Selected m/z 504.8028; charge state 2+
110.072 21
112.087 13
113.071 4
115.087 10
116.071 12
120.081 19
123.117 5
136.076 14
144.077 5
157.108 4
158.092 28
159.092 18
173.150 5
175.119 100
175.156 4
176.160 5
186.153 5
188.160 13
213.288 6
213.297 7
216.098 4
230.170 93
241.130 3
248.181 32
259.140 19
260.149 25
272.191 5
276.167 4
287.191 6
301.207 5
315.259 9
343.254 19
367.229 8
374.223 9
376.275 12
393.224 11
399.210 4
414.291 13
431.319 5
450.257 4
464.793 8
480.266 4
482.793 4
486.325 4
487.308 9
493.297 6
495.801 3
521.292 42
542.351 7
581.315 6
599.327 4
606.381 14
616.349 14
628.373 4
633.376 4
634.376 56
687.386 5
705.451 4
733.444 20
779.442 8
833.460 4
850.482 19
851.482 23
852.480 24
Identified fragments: y(1) 175.119, y(2) 276.167, b(1) 287.191, b(2) 374.223, b(3) 521.292, b(4) 634.376, b(5) 733.444, y(1)-H2O 157.108, y(1)-NH3 158.092, y(2)-NH3 259.140, a(3) 493.297, a(4) 606.381, a(5) 705.451, prec-H2O(2+) 495.801, Imm-R-NH3 112.087, Imm-F 120.081, whole tag 230.170
Peptide candidates:
* [+229.1629]-GSFLVTR, 99%
Monoisotopic mass: 1007.5967 Da
Backbone bonds with an ion: 6 of 6
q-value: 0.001
Source protein: Peroxisomal multifunctional enzyme type 2 (HSD17B4, A0A3Q2L8I3)
Position in protein: 361-367
Taxon: Equus caballus
Stretches of unproven order: none

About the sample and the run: This one is from Equus caballus. Sample conditions: strain: Warmblood; material: gluteus medius muscle; mixed groups: myofibrillar myopathy and control horses in one TMT10 set; extract: RIPA buffer protein extract, tryptic peptides. Protease used: trypsin. MS/MS acquired on Q Exactive HF.